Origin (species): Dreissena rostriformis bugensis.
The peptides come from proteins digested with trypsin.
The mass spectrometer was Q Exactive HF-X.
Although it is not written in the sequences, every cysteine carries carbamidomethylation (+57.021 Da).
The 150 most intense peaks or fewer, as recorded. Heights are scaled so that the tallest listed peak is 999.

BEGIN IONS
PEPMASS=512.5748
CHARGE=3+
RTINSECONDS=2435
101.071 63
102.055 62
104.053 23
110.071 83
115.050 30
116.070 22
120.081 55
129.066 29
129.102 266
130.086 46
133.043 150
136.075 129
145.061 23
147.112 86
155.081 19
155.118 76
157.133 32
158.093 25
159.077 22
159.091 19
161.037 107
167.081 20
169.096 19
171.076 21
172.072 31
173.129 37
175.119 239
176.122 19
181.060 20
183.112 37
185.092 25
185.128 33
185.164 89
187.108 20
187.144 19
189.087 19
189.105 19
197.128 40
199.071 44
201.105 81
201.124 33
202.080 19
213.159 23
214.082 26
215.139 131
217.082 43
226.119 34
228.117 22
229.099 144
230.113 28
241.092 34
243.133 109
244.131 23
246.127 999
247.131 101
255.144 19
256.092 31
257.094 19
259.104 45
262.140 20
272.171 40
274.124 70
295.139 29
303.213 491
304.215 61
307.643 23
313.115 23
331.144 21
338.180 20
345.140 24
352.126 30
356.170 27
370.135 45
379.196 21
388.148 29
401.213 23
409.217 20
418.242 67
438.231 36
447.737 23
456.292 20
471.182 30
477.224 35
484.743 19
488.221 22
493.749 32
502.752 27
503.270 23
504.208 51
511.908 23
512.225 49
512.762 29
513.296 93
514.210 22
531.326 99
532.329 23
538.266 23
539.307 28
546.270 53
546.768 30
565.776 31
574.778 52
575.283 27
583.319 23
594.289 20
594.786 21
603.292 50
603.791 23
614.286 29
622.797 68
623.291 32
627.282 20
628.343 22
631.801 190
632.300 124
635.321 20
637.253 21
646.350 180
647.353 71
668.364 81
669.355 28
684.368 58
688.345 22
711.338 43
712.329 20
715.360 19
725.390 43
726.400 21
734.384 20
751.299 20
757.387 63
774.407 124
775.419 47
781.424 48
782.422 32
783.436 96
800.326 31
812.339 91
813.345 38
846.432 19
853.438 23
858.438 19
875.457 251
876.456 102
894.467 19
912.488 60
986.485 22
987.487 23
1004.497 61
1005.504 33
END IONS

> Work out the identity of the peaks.
175.12 = y1 | 303.21 = y2 | 418.24 = y3 | 531.33 = y4 | 646.35 = y5 | 774.41 = y6 | 875.46 = y7 | 438.23 = y7(2+) | 1004.50 = y8 | 502.75 = y8(2+) | 546.27 = y9(2+) | 574.78 = y10(2+) | 603.29 = y11(2+) | 631.80 = y12(2+) | 688.35 = y13(2+) | 274.12 = b2 | 331.14 = b3 | 158.09 = y1-17 | 401.21 = y3-17 | 628.34 = y5-18 | 757.39 = y6-17 | 379.20 = y6-17(2+) | 858.44 = y7-17 | 986.49 = y8-18 | 493.75 = y8-18(2+) | 565.78 = y10-18(2+) | 594.29 = y11-18(2+) | 622.80 = y12-18(2+) | 514.21 = b6-18 | 133.04 = a1 | 246.13 = a2 | 115.05 = internal GG | 145.06 = internal GS | 172.07 = internal GGG | 189.09 = internal SE-28 | 199.07 = internal SE-18 | 202.08 = internal GGS | 217.08 = internal SE | 230.11 = internal TQ | 259.10 = internal GGGS | 345.14 = internal TQD | 101.07 = immonium Q | 102.06 = immonium E | 176.12 = y1+i | 247.13 = a2+i | 304.22 = y2+i | 532.33 = y4+i | 546.77 = y9(2+)+i | 575.28 = y10(2+)+i | 594.79 = y11-18(2+)+i | 603.79 = y11(2+)+i | 632.30 = y12(2+)+i | 647.35 = y5+i | 876.46 = y7+i | 987.49 = y8-18+i | 1005.50 = y8+i

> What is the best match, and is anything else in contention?
CIGGGSETQDLDKR - 0.99

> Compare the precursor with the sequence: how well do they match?
m/z calculated: 512.5755. Resulting error: -1.3 ppm.

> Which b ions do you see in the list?
b2 and b3.

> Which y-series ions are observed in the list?
y1, y2, y3, y4, y5, y6, y7, y8, y9, y10, y11, y12 and y13.